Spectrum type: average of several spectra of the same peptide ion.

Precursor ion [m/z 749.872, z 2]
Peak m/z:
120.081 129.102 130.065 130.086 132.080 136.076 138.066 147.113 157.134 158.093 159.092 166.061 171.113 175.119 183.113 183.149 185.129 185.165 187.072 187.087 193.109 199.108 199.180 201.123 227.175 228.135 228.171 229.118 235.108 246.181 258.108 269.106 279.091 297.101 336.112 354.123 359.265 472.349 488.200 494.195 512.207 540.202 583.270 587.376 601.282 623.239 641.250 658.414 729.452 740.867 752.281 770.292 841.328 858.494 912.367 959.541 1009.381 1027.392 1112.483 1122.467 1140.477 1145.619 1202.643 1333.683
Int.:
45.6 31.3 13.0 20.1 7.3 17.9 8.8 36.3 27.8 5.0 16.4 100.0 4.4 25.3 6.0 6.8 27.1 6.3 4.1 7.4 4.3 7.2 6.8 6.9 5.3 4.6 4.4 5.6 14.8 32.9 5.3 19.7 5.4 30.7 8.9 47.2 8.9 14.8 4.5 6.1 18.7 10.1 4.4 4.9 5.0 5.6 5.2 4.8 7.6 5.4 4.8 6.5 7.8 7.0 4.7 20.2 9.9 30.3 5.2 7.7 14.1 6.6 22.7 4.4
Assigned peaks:
- 147.113: y1 +K
- 246.181: y2 +V
- 359.265: y3 +I
- 472.349: y4 +L
- 587.376: y5 +D
- 658.414: y6 +A
- 729.452: y7 +A
- 858.494: y8 +E
- 959.541: y9 +T
- 1145.619: y10 +W
- 1202.643: y11 +G
- 1333.683: y12 +M
- 166.061: b1 +[Formyl]-H
- 297.101: b2 +M
- 354.123: b3 +G
- 540.202: b4 +W
- 641.250: b5 +T
- 770.292: b6 +E
- 841.328: b7 +A
- 912.367: b8 +A
- 1027.392: b9 +D
- 1140.477: b10 +L
- 129.102: y1-H2O
- 130.086: y1-NH3
- 228.171: y2-H2O
- 279.091: b2-H2O
- 336.112: b3-H2O
- 623.239: b5-H2O
- 752.281: b6-H2O
- 1009.381: b9-H2O
- 1122.467: b10-H2O
- 138.066: a1
- 269.106: a2
- 512.207: a4
- 1112.483: a10
- 740.867: precursor-H2O²⁺
- 187.072: internal-AD
- 199.180: internal-LI-CO
- 201.123: internal-DL-CO
- 227.175: internal-LI
- 229.118: internal-DL
- 258.108: internal-AAD
- 159.092: Imm-W
Possible identities:
1. [Formyl]-HMGWTEAADLIVK | 0.99
Calculated mass: 1497.7286 Da; Explained intensity: 72%; Cleavages seen: 12 of 12; Protein: Isocitrate dehydrogenase [NADP] (icd, P08200); Protein positions: 366-378; Taxon: Escherichia coli; Residues whose order the peaks leave open: none

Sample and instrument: The sample comes from Escherichia coli. Fragmentation | HCD.